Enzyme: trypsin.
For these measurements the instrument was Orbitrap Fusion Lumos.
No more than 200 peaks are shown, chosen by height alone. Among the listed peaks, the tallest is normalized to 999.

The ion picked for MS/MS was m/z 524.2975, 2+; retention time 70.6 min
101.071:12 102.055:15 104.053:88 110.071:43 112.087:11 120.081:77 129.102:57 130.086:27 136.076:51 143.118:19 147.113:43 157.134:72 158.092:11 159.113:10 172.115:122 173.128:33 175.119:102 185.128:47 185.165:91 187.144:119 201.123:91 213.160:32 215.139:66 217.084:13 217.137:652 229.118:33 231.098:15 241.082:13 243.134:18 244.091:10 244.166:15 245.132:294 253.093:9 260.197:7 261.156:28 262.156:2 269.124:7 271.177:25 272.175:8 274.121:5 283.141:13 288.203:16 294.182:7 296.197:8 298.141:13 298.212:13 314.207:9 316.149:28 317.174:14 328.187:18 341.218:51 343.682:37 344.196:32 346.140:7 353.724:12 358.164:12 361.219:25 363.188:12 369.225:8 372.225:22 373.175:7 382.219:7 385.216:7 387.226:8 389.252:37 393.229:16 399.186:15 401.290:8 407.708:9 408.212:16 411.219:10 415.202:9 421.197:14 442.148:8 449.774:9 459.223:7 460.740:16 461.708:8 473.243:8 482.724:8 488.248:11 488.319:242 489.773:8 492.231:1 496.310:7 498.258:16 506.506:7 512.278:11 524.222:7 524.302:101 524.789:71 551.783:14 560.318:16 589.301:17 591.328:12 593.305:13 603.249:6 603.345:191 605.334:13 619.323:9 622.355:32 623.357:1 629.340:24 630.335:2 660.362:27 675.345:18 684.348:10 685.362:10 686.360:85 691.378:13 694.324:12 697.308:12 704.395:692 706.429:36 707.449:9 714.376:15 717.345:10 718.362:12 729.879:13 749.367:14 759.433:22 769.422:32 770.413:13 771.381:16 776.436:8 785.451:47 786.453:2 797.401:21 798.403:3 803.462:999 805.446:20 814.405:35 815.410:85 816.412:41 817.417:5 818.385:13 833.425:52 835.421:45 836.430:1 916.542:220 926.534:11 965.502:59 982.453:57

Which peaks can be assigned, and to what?
104.053 → immonium M
112.087 → immonium R-NH3
158.092 → y1-NH3
173.128 → int(VT-CO)
175.119 → y1
185.165 → int(LV-CO)
187.144 → int(TI-CO)
201.123 → int(VT)
213.160 → int(LV)
215.139 → int(TI)
217.084 → int(TD)
217.137 → a2
245.132 → b2
271.177 → y2-NH3
288.203 → y2
296.197 → int(LVT-H2O)
298.141 → int(VTD-H2O)
314.207 → int(LVT)
316.149 → int(VTD)
372.225 → y3-NH3
389.252 → y3
393.229 → y7-H2O++
449.774 → y8-H2O++
488.319 → y4
603.345 → y5
704.395 → y6
785.451 → y7-H2O
786.453 → y7-H2O iso1
803.462 → y7
916.542 → y8

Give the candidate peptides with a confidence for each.
MLVTDVTIR
Reliability: 99%

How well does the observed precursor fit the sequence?
Using the theoretical m/z of 524.2970, one obtains an error of +1.0 ppm.

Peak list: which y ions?
y1, y2, y3, y4, y5, y6, y7 and y8.